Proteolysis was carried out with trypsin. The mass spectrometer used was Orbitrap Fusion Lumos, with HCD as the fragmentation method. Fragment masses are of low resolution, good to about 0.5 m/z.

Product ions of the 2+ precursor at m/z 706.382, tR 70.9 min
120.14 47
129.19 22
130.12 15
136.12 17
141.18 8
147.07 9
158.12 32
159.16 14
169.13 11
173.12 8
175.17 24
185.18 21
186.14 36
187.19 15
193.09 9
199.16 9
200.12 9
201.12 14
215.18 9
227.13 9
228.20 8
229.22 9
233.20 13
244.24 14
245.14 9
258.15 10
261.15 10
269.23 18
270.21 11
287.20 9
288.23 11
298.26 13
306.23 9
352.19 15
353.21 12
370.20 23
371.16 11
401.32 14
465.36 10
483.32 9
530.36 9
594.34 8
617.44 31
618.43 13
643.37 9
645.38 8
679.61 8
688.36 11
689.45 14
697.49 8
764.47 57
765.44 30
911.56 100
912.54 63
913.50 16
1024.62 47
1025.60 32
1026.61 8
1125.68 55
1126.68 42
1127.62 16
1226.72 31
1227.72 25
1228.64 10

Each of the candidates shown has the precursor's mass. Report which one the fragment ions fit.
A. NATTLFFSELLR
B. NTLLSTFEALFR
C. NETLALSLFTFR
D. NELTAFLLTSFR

Choose A, NATTLFFSELLR. The b and y ions that match come to 12 for A, 1 for B, 2 for C and 2 for D.

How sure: confident
Annotation: 120.14 [Imm-F], 158.12 [a2+], 169.13 [b2-NH3+], 175.17 [y1+], 186.14 [b2+], 269.23 [b3-H2O+], 287.20 [b3+], 288.23 [y2+], 370.20 [b4-H2O+], 401.32 [y3+], 483.32 [b5-H2O+], 530.36 [y4+], 617.44 [y5+], 618.43 [y5+ isotope], 697.49 [prec-H2O++], 764.47 [y6+], 765.44 [y6+ isotope], 911.56 [y7+], 912.54 [y7+ isotope], 1024.62 [y8+], 1025.60 [y8+ isotope], 1125.68 [y9+], 1126.68 [y9+ isotope], 1226.72 [y10+], 1227.72 [y10+ isotope]